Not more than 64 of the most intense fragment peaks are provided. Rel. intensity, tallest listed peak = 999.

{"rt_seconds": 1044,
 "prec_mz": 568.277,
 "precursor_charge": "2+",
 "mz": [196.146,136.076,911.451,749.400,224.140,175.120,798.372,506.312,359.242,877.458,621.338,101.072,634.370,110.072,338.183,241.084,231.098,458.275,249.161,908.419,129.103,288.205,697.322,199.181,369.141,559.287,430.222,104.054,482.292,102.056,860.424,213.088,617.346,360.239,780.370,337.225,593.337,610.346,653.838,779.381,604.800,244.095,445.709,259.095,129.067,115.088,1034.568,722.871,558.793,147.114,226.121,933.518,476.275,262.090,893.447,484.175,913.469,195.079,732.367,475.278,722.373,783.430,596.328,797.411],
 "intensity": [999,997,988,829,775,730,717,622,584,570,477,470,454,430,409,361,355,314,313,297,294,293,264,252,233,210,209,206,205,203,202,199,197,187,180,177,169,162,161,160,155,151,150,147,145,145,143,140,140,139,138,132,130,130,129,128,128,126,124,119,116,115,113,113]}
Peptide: EEQDQFALR
Confidence in the match: almost certain, 99%
Runners-up: none close
Formula: C48H74N14O18
Bond coverage: 7 of 8
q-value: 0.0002
Taxon: Acididesulfobacillus acetoxydans
Measured neutral mass: 1134.539 Da
Assigned peaks:
m/z 101.072: Imm-Q
m/z 102.056: a1
m/z 175.120: y1
m/z 231.098: a2
m/z 241.084: b2-H2O
m/z 259.095: b2
m/z 288.205: y2
m/z 359.242: y3
m/z 369.141: b3-H2O
m/z 484.175: b4-H2O
m/z 506.312: y4
m/z 617.346: y5-NH3
m/z 634.370: y5
m/z 732.367: y6-NH3
m/z 749.400: y6
m/z 860.424: y7-NH3
m/z 877.458: y7

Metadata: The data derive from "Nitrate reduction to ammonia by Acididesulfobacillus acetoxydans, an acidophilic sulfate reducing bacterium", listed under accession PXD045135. The specimen is from Acididesulfobacillus acetoxydans. The sample: strain: DSM 29876; material: cells; medium: anoxic basal medium with glycerol and yeast extract; time: mid-exponential phase; treatment: nitrate as electron acceptor (20 mM nitrate). Cleaved with trypsin. Fragmentation by HCD; spectra measured on Orbitrap Exploris 480.